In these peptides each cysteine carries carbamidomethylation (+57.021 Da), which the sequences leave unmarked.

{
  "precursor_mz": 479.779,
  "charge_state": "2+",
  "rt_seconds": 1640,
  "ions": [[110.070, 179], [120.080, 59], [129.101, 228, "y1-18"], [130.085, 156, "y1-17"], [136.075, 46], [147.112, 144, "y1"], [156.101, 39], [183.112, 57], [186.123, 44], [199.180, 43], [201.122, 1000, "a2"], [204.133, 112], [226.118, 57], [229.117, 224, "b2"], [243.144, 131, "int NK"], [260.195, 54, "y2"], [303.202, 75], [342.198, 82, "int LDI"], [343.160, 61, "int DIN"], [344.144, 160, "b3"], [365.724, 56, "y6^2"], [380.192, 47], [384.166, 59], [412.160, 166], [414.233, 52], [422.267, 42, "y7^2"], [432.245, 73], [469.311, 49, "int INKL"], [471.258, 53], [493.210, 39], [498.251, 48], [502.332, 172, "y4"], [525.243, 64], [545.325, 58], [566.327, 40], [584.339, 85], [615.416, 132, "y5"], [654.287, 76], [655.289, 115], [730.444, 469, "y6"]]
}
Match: DLDINKLK (prob. 99%)
Mods: none
Backbone bonds with an ion: 6 of 7
Protein's organism: Flavobacterium johnsoniae
Order not shown by the fragments: N5-K6

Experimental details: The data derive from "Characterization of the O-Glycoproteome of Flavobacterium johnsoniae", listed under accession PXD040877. Derived from Flavobacterium johnsoniae UW101. The digestion used trypsin. Acquisition was done on Orbitrap Fusion Lumos.